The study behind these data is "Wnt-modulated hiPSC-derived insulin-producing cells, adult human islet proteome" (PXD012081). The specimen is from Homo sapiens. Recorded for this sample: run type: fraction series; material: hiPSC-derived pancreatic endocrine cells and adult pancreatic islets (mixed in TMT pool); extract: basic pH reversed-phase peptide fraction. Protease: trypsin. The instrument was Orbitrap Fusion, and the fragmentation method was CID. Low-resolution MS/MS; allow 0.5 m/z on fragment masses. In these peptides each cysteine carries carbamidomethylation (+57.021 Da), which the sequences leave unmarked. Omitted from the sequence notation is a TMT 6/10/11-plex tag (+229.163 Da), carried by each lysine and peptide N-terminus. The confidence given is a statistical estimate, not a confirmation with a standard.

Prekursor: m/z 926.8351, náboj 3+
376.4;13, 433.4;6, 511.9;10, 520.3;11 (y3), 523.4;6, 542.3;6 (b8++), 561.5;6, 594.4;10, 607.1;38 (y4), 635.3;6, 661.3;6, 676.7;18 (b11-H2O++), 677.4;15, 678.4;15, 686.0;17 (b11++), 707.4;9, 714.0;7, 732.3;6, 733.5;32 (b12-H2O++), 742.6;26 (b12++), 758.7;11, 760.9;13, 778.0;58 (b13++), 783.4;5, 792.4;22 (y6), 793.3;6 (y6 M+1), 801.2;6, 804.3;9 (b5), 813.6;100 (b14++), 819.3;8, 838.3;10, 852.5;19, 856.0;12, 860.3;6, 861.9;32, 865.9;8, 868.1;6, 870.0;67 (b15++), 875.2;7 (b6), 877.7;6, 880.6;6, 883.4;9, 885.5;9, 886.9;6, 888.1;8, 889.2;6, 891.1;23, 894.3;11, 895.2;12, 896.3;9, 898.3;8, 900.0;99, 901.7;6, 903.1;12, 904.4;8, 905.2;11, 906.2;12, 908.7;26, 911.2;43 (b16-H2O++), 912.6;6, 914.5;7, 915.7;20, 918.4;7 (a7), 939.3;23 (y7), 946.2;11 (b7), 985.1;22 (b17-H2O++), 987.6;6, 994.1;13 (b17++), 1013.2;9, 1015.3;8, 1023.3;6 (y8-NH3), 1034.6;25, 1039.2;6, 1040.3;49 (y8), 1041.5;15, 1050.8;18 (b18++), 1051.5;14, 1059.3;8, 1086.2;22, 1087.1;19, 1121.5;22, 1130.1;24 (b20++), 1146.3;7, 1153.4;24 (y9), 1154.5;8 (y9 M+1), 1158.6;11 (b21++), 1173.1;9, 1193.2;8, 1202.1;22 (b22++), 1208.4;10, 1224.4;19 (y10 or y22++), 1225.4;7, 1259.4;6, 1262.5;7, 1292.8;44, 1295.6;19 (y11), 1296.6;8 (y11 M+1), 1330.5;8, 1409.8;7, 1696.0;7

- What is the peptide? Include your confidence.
  TVCTIAAHEGTLAAITFNASGSK - firm